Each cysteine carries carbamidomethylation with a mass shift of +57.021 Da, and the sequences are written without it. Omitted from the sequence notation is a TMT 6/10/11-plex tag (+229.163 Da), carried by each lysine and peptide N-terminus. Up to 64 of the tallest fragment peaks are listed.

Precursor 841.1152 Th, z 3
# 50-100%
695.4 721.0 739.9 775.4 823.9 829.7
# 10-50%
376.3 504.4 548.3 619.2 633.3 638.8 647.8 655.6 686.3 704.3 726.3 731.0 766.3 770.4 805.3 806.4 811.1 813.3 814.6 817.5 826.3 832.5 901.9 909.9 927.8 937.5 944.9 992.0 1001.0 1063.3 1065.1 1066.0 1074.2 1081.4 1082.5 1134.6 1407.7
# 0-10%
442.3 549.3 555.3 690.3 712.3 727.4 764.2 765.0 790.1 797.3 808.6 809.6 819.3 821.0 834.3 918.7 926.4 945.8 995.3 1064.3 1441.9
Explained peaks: b12++ = 721.0 | y1 = 376.3 | y2 = 504.4 | y3 = 633.3 | y7 = 1081.4 | b5 = 726.3 | b15++ = 901.9 | b16++ = 944.9 | b11-H2O++ = 655.6 | y11++ = 770.4 | y5 = 834.3 | b7 = 926.4 | b2 = 442.3 | b5 isotope = 727.4 | b3 = 555.3
Leading candidate: LVLGNLSGTDQLSCNSEQK
Chance of being right: 99%
Alternatives: -
Modifications: only the fixed ones; Molecular formula: C100[13C]8H183N27[15N]2O37S; Calculated mass: 2520.3259 Da; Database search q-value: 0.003; Protein: Tyrosine-protein phosphatase non-receptor type 13 (PTPN13, Q12923); Species: Homo sapiens; Precursor neutral mass: 2520.324 Da; Stretches of unproven order: L1-V2, G4-N5, L6-S7, T9-L12, S13-C14

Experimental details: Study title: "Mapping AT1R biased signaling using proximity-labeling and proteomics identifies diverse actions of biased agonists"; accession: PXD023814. Derived from Homo sapiens. Sample conditions: material: cells (streptavidin-enriched proximity-labeled proteins); genotype: doxycycline-inducible AT1R-APEX overexpression; extract: biotin-streptavidin enrichment; method: TMT multiplexed labeling, Orbitrap. The proteins were cleaved with trypsin. Fragmentation was done with CID. Fragments were measured at unit resolution, so match them within 0.5 m/z.